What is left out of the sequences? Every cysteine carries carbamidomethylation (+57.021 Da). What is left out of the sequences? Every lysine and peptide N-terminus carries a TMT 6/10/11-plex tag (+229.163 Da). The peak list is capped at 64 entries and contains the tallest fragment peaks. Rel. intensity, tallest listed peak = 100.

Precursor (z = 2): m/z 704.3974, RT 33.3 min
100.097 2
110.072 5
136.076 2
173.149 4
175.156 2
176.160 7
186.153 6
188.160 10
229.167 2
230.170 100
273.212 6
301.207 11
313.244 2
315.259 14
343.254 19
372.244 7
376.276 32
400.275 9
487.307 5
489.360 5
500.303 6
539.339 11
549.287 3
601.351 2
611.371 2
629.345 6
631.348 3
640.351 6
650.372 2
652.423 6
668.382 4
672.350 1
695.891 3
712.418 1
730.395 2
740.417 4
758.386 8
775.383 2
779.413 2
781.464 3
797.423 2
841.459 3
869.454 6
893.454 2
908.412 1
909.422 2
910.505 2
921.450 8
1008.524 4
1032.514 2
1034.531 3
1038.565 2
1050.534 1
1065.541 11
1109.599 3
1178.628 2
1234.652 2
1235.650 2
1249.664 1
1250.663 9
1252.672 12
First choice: LGPNEQ(deam)YK (prob. 0.99)
Modifications: deamidation on Q6
Formula: C58[13C]8H104N12[15N]2O19
Error: -0.6 ppm
Matched intensity: 57%
Bonds covered: 6 of 7
Precursor neutral mass: 1406.780 Da
Residues whose order the peaks leave open: P3-N4
Ion assignments:
ion	m/z
imm(Y)	136.076
intact tag	230.170
a1+	315.259
b1+	343.254
y1+	376.276
b2+	400.275
y2+	539.339
b4+	611.371
y3-H2O+	650.372
y3+	668.382
a5+	712.418
b5+	740.417
y4-H2O+	779.413
y4+	797.423
a6+	841.459
b6+	869.454
y5-H2O+	893.454
y6+	1008.524
b7+	1032.514
y7+	1065.541

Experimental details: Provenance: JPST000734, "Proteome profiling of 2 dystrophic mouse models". Sampled organism(s): Mus musculus. Proteolytic enzyme: trypsin. Fragmentation: HCD; instrument: Q Exactive.